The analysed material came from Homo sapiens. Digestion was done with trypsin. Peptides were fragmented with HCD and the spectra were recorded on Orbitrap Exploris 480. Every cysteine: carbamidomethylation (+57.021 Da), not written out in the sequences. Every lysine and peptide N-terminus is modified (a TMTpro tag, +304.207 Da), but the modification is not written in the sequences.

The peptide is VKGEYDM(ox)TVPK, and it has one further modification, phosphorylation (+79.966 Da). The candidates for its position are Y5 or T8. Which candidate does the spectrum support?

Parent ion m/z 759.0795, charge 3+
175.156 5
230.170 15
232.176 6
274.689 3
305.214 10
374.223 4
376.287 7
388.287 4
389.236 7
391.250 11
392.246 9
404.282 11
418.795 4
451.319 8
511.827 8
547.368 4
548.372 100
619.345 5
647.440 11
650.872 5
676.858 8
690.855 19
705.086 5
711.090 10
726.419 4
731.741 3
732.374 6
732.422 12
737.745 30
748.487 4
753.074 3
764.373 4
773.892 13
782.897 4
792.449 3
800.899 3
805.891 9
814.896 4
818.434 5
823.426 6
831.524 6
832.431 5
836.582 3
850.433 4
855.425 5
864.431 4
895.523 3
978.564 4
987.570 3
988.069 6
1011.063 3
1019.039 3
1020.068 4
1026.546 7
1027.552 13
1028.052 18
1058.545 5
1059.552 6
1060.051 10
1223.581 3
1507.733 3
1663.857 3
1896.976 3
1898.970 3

The signal assigned to b6^2 at 690.855, y4 at 748.487 and b7^2 at 764.373 is compatible with Y5 and not with T8. The modified site is Y5, giving VKGEY(ph)DM(ox)TVPK.

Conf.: confident
Assignments: 274.689 = y2^2 | 305.214 = whole tag | 376.287 = a1 | 404.282 = b1 | 418.795 = b2^2 | 451.319 = y1 | 511.827 = b4^2 | 548.372 = y2 | 647.440 = y3 | 690.855 = b6^2 | 726.419 = parent-H3PO4^3 | 737.745 = parent-CH4SO^3 | 748.487 = y4 | 753.074 = parent-H2O^3 | 764.373 = b7^2 | 805.891 = b8-H2O^2 | 814.896 = b8^2 | 831.524 = y5-CH4SO | 836.582 = b2 | 855.425 = b9-H2O^2 | 864.431 = b9^2 | 895.523 = y5 | 1663.857 = b9-CH4SO